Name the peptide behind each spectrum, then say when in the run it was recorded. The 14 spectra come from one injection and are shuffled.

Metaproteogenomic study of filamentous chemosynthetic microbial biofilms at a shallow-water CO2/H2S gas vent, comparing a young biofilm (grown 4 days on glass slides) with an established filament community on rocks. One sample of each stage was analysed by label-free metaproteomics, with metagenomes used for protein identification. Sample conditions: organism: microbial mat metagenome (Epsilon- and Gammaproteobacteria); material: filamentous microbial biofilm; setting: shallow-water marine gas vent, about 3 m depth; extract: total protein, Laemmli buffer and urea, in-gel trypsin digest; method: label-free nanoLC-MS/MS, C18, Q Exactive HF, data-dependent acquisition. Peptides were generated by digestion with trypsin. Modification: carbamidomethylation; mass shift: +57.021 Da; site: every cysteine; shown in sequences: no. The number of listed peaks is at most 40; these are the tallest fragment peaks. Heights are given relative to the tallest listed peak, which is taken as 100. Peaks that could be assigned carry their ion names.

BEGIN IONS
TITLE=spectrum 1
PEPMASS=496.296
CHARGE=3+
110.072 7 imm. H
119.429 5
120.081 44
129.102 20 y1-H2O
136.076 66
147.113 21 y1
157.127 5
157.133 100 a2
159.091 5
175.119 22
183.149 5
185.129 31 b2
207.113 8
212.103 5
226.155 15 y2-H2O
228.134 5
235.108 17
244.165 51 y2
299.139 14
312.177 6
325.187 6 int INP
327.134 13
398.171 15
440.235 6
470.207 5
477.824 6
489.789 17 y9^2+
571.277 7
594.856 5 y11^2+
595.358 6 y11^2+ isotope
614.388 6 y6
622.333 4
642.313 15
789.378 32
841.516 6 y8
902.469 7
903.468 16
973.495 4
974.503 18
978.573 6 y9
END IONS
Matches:
1. AINPIHNIASVLPK (confident)
Likely interfering peptide: LAYYALFAMQHR (3+, m/z 495.26): 175.119 = y1; 312.177 = y2; 440.235 = y3; 571.277 = y4; 642.313 = y5; 789.378 = y6; 902.469 = y7
tR = 125.6 min

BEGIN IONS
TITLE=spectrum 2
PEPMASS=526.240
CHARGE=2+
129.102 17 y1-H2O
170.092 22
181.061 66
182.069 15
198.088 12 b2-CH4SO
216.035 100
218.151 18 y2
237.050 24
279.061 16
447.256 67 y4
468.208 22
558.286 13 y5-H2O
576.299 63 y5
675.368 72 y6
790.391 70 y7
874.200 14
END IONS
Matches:
1. NM(ox)DVETQAK (confident)
tR = 23.4 min

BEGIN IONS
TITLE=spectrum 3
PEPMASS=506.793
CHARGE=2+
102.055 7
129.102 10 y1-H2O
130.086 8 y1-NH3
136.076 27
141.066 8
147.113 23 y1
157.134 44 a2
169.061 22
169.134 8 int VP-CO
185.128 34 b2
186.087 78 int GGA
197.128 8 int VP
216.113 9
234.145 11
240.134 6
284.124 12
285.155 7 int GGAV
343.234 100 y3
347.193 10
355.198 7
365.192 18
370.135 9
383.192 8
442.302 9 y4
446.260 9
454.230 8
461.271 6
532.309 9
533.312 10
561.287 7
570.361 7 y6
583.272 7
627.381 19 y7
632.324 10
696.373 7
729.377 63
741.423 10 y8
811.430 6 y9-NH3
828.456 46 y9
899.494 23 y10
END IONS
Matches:
1. IASNGGAVPVK (confident)
tR = 41.7 min

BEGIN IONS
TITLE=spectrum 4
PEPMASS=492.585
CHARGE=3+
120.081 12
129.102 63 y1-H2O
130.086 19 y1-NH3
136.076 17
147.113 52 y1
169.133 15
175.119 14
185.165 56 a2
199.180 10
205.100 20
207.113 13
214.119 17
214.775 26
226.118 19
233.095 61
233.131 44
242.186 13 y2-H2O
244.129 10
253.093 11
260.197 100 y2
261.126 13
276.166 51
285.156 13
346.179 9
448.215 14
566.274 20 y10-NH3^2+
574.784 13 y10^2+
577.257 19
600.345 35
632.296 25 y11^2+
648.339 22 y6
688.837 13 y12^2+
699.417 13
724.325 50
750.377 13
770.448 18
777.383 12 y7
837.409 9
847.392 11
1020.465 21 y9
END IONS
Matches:
1. VIDKDQEGAMELK (confident)
tR = 51.2 min

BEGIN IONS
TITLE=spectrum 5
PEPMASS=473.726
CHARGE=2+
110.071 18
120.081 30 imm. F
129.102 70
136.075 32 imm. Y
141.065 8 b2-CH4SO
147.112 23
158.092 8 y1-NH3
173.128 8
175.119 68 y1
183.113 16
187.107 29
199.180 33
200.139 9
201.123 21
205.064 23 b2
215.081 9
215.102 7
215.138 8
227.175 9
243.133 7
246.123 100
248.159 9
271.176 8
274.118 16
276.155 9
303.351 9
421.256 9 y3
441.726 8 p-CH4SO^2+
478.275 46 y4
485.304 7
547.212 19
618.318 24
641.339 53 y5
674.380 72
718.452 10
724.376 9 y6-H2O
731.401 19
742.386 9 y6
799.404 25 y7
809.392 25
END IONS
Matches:
1. M(ox)GTYGFVR (confident)
tR = 60.1 min

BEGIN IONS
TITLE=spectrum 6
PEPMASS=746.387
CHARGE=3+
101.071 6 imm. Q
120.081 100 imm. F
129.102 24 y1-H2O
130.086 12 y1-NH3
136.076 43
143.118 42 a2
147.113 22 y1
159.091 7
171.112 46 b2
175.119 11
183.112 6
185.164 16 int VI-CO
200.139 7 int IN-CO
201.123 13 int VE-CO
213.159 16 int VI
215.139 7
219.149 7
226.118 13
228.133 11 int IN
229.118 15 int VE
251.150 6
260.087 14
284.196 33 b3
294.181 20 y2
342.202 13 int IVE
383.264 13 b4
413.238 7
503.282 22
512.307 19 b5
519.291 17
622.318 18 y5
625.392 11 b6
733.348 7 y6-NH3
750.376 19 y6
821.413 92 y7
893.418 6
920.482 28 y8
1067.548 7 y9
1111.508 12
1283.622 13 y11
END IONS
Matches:
1. AVIVEINSQTDFVAQNDVFK (confident)
tR = 132.9 min

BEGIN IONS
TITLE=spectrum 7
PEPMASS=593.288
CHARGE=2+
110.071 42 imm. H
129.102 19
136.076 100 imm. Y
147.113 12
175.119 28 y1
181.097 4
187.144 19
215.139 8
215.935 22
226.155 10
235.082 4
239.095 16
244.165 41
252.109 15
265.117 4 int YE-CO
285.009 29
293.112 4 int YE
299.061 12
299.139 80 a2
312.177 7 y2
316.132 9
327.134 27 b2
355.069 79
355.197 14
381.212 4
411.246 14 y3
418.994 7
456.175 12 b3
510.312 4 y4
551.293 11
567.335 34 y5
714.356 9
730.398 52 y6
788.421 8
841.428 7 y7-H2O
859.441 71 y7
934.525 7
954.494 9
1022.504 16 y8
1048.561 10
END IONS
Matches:
1. YYEYGVVHR (confident)
Likely interfering peptide: HNSIVYVEPK (2+, m/z 593.32): 147.113 = y1; 244.165 = y2; 252.109 = b2; 551.293 = b5; 714.356 = b6; 934.525 = y8; 1048.561 = y9
tR = 51.7 min

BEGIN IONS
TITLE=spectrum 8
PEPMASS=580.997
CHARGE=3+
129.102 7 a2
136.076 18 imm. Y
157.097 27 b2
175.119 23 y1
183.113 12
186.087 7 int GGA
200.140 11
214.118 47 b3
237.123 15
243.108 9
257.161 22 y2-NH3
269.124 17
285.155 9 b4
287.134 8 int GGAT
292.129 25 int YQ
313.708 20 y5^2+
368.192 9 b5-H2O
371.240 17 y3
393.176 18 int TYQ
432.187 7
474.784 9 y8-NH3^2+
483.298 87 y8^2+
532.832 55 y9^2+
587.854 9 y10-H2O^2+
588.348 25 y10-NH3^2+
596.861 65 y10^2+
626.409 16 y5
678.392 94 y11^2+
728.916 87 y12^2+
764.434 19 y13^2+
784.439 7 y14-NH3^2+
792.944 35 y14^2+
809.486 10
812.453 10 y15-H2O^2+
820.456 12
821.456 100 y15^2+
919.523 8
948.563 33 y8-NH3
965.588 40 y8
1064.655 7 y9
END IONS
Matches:
1. VGGATYQVPIEVRPVR (confident)
tR = 98.3 min

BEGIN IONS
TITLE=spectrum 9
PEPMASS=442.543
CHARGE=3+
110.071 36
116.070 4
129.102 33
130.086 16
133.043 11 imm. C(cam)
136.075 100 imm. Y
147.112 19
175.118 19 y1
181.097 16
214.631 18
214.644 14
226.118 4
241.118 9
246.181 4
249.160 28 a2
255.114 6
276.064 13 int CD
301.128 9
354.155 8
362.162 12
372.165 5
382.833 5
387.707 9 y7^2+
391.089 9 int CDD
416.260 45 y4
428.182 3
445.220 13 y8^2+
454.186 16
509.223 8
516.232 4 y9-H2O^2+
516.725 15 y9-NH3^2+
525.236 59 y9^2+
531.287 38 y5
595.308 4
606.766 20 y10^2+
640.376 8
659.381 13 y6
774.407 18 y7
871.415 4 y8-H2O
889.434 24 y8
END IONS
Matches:
1. LYCDDKDGAIR (confident)
tR = 40.6 min

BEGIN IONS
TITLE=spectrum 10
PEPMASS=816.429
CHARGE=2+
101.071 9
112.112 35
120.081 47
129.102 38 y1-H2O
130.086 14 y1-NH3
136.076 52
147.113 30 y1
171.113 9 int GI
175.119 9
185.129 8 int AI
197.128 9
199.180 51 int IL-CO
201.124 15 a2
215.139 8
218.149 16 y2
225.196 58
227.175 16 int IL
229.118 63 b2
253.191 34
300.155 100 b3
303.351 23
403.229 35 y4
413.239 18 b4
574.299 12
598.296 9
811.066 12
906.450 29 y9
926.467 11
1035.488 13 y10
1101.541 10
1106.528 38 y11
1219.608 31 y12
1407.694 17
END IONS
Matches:
1. LDAILAEAMMGINAAK (confident)
tR = 144.8 min

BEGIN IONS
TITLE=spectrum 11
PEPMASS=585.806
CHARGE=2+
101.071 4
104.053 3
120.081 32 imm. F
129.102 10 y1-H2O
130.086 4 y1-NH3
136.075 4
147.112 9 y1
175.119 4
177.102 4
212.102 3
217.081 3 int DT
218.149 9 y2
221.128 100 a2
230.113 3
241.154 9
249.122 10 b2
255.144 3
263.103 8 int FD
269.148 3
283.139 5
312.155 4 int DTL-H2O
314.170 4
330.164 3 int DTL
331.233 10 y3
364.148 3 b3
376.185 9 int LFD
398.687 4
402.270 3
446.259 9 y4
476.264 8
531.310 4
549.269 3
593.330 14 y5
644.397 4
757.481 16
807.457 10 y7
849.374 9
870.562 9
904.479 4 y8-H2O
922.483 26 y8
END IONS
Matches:
1. TFDTLFDLAK (confident)
tR = 136.2 min

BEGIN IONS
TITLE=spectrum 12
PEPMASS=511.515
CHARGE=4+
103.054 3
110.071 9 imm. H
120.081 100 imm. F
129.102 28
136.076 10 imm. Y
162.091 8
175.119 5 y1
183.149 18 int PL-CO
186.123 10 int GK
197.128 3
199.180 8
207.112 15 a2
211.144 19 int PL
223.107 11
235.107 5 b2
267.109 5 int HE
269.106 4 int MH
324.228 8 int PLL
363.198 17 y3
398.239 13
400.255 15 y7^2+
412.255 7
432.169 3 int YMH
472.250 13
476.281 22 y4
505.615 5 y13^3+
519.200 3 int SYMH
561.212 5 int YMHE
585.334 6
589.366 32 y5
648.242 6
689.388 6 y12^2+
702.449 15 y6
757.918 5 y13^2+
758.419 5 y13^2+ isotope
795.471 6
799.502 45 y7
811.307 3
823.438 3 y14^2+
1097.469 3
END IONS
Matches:
1. FSYMHEYTGKPLLLSTR (confident)
tR = 105.2 min

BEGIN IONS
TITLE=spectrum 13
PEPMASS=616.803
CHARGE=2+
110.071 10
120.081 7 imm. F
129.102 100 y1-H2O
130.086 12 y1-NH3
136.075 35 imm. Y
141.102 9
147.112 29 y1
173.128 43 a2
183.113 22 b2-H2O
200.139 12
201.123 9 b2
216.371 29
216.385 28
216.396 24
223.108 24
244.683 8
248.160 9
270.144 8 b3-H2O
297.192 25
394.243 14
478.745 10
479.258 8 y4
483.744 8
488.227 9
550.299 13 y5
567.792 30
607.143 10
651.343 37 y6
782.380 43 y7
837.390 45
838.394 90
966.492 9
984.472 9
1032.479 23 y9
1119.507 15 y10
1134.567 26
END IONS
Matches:
1. LSSYMTAQGFK (confident)
tR = 77.8 min

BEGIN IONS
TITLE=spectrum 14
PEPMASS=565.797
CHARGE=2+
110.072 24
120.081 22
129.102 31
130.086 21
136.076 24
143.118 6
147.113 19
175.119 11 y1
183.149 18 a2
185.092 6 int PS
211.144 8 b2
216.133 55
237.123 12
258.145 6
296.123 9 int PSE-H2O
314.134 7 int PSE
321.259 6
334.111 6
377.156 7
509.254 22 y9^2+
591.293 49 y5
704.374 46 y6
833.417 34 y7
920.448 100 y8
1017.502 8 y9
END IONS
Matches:
1. LPSEIGEMVR (confident)
tR = 96.7 min